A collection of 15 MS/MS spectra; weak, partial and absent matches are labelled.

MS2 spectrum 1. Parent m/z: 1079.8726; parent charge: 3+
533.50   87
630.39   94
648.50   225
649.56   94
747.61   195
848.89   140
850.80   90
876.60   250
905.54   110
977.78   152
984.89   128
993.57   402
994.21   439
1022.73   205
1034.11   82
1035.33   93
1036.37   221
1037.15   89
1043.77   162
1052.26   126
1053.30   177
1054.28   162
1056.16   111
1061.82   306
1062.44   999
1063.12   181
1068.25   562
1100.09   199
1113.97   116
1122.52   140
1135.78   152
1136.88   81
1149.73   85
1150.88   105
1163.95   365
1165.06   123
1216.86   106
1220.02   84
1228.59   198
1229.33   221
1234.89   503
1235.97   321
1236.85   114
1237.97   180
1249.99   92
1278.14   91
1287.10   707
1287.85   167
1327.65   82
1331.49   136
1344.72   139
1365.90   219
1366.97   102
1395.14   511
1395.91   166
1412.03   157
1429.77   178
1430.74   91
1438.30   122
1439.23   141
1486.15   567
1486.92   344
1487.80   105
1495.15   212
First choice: KDFDNLYSAIEAAVSMDWLGRLNGNPGVGK 0.35; else another sequence or form 0.65
Identified fragments: 850.80 = y16 2+, 993.57 = y10-H2O, 1036.37 = y20 2+ or b9-H2O, 1068.25 = y11, 1113.97 = b20 2+

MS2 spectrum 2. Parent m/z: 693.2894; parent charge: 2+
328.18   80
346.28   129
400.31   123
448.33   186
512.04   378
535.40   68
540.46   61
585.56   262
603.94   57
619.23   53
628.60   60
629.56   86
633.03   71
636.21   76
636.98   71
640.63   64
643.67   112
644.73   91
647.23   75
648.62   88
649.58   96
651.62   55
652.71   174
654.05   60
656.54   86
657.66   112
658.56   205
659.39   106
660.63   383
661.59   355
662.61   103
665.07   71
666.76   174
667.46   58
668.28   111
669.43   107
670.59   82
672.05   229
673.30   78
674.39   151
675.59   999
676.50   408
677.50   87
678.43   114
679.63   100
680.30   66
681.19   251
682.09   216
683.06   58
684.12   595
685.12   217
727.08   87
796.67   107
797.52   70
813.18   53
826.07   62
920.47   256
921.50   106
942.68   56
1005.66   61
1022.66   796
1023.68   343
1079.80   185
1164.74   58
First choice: ESM[+15.9949]PEM[+15.9949]NSPFGK 0.90
Protein match: NAB domain-containing protein (SELMODRAFT_183345, D8SWH7)
Organism: Selaginella moellendorffii
Identified fragments: 346.28 = b3-H2O, 448.33 = y4, 512.04 = y9 2+, 535.40 = y5, 585.56 = y10 2+, 649.58 = y6, 684.12 = prec-H2O 2+, 1022.66 = y9, 1023.68 = y9 13C

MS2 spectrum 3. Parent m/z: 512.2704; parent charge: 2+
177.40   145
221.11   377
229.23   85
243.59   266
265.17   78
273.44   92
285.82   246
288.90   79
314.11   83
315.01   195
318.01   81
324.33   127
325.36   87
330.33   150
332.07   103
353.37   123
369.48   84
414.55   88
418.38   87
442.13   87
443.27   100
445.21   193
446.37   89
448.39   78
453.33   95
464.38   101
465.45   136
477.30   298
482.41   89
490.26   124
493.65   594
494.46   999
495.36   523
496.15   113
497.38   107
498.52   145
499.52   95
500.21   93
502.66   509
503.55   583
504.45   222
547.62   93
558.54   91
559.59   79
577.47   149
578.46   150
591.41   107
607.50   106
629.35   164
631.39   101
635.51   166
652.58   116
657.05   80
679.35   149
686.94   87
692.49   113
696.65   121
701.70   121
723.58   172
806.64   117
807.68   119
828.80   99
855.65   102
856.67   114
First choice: unknown

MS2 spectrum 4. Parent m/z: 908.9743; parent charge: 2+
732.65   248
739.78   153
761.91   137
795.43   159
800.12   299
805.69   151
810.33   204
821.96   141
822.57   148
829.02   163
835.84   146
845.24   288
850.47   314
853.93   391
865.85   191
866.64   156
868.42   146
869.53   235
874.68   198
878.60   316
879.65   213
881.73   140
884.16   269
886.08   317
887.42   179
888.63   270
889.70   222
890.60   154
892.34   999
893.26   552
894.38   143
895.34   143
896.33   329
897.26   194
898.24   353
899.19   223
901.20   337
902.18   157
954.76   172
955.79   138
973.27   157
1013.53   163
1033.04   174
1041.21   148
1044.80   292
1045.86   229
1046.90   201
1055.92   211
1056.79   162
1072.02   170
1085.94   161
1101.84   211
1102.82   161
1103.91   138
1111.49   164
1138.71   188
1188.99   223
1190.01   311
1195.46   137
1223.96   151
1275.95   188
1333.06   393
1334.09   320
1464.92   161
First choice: none found

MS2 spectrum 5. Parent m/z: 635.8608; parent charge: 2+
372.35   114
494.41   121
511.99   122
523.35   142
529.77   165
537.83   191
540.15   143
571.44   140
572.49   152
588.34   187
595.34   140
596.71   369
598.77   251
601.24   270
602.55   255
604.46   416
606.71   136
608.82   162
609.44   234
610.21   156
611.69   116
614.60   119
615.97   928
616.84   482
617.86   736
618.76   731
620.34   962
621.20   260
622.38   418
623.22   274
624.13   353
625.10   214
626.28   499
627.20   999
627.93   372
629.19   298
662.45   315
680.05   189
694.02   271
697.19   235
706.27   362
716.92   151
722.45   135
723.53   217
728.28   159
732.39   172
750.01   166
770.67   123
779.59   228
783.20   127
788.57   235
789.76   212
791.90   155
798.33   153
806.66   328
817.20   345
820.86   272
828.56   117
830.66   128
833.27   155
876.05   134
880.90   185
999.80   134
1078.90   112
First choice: no reliable match

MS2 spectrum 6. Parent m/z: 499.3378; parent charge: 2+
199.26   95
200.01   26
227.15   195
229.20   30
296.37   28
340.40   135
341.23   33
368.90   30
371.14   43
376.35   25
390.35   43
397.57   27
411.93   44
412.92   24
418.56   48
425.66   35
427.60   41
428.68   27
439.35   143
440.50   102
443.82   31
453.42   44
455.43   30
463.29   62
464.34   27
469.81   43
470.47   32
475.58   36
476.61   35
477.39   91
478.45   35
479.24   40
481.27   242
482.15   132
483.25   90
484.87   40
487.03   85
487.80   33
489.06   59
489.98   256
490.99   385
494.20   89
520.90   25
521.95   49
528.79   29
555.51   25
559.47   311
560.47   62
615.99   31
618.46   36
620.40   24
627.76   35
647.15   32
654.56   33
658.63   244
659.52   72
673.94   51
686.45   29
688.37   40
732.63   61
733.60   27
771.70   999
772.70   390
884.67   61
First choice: LLLVGLIEK 0.35; else another sequence or form 0.65
Identified fragments: 199.26 = a2, 227.15 = b2, 340.40 = b3, 439.35 = b4, 559.47 = y5, 560.47 = y5 13C, 658.63 = y6, 659.52 = y6 13C, 771.70 = y7, 772.70 = y7 13C, 884.67 = y8

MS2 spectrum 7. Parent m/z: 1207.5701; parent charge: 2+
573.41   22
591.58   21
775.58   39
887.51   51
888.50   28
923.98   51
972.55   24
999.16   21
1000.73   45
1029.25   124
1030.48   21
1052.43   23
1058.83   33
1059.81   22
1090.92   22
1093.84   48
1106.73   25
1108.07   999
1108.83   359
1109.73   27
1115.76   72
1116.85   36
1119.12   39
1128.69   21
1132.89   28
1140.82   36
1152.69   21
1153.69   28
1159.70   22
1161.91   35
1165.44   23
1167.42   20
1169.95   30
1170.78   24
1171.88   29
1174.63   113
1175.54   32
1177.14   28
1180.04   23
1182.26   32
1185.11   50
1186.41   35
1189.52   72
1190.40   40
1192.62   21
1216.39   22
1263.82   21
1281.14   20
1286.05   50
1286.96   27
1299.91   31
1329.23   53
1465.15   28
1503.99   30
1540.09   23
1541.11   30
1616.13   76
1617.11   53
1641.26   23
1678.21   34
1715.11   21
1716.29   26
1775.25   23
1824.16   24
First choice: EVEPEGDDQSPVEEVALTVDTR 0.45; else another sequence or form 0.55
Identified fragments: 775.58 = y7, 887.51 = y16 2+, 1029.25 = y19 2+, 1165.44 = b11-H2O

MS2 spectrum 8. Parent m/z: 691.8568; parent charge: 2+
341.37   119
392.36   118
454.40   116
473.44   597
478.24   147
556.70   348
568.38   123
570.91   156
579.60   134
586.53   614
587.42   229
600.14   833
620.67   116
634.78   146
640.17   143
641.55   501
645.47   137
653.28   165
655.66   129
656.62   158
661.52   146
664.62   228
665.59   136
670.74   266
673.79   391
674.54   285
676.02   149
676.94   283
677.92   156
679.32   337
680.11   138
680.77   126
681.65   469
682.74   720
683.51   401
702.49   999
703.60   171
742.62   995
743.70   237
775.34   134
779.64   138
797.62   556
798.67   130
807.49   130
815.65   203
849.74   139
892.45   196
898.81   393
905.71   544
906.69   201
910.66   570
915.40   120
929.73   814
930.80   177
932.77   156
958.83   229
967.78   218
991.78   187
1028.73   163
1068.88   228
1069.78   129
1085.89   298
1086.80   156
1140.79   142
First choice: unidentified

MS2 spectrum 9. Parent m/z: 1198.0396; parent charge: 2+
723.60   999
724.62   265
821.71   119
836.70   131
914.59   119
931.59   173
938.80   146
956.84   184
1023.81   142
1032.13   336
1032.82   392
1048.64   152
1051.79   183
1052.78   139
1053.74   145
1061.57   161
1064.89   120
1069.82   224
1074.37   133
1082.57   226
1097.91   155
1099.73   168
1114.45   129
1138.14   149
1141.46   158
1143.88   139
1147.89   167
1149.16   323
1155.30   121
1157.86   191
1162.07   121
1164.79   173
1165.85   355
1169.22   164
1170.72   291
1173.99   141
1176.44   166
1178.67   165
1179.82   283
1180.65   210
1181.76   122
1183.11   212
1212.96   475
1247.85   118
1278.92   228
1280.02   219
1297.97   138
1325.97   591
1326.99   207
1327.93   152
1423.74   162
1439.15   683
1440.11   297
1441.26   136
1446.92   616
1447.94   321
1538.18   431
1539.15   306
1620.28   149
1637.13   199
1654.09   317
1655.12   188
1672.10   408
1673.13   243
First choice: no peptide assigned

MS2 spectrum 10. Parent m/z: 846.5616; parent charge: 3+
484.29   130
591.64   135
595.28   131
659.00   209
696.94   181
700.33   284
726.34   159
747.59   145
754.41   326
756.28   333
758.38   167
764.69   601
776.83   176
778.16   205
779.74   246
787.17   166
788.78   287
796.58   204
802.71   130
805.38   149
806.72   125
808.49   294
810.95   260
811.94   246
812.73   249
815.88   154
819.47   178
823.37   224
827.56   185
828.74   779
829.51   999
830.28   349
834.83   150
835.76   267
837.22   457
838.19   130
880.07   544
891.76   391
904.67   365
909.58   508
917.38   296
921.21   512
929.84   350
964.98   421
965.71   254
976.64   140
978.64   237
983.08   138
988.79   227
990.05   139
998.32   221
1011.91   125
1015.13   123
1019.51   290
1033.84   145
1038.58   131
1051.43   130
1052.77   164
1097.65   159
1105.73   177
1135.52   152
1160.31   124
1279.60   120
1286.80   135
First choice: not identified

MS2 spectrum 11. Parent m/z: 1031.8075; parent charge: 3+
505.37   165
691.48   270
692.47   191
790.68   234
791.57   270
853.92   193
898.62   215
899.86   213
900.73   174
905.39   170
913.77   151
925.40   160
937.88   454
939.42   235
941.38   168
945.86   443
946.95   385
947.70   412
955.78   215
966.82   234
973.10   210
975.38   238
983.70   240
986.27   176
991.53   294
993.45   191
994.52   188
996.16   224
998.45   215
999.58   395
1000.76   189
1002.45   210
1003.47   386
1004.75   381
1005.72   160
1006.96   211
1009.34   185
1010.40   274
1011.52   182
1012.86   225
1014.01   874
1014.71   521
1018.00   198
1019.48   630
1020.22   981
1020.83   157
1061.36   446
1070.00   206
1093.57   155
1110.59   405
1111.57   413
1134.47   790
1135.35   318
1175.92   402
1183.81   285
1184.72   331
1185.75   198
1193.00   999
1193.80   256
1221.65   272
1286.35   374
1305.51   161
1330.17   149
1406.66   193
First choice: no confident match

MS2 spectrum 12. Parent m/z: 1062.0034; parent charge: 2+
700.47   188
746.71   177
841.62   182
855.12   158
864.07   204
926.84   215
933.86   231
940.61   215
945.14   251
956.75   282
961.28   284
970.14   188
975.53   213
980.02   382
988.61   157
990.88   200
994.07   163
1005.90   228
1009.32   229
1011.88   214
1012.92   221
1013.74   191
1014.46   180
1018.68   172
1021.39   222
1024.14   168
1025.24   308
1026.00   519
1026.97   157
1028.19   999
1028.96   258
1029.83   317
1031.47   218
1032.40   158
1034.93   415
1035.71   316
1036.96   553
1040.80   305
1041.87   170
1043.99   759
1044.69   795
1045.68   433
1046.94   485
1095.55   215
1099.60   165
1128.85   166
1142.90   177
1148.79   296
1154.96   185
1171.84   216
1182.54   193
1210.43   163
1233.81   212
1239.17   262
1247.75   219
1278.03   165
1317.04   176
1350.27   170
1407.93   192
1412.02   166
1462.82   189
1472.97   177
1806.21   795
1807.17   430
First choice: no reliable match

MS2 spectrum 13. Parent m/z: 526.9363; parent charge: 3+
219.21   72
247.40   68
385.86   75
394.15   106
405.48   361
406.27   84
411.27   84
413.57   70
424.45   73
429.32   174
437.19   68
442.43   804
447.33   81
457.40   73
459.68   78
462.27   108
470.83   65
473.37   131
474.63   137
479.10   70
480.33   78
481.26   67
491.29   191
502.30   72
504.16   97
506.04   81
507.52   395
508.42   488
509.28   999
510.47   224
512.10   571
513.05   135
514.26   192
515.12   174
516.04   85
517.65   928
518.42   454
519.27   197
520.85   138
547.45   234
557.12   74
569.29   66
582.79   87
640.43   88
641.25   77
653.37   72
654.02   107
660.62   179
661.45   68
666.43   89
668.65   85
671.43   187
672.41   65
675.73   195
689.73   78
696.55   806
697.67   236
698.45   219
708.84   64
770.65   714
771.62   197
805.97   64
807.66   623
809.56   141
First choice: IDLAEEVLGEYAEK 0.70; else another sequence or form 0.30
Identified fragments: 385.86 = b7 2+, 405.48 = y7 2+, 442.43 = b8 2+, 510.47 = y4, 671.43 = b6, 672.41 = b6 13C, 696.55 = y6, 697.67 = y6 13C, 770.65 = b7, 771.62 = b7 13C, 809.56 = y7

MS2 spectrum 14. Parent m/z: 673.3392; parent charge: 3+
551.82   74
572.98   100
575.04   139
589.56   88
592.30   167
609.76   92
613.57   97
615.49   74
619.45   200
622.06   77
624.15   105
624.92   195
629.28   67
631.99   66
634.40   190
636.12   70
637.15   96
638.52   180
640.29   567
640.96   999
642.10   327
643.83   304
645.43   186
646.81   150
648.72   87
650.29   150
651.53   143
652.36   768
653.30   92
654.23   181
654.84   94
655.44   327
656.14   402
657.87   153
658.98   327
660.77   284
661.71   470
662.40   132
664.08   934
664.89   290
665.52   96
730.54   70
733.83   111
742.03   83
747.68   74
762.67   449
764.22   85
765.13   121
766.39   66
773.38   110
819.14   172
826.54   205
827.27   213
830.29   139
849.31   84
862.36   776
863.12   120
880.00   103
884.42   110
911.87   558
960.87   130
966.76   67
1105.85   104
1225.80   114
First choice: VPVAQGSTRPATSDTEVM[+15.9949]R 0.60; else another sequence or form 0.40
Identified fragments: 640.29 = y11 2+ or y18 3+, 733.83 = y13 2+, 762.67 = y14 2+, 766.39 = y6, 826.54 = y15 2+, 849.31 = b17 2+, 862.36 = y16 2+, 911.87 = y17 2+

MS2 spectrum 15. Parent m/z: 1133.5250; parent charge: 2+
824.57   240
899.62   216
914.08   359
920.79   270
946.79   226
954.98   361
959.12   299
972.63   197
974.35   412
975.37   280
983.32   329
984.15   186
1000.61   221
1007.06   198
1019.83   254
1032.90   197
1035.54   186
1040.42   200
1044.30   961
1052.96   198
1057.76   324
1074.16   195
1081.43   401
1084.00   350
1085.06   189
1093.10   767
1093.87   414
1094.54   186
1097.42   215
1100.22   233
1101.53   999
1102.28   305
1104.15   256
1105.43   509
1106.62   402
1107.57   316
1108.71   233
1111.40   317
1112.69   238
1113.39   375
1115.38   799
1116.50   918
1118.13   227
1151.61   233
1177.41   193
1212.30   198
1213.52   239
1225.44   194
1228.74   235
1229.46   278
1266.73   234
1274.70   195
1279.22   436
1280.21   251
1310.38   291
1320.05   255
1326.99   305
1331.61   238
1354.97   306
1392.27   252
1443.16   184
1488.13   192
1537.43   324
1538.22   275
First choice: unidentified

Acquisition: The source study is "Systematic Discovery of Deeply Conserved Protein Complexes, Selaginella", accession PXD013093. Source organism: Selaginella moellendorffii. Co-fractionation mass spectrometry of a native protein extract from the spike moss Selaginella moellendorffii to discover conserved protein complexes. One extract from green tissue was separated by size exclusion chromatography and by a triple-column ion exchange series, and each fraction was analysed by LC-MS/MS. Digestion of the proteins employed trypsin. Data acquired on Orbitrap Fusion Lumos. Low-resolution MS/MS; allow 0.5 m/z on fragment masses.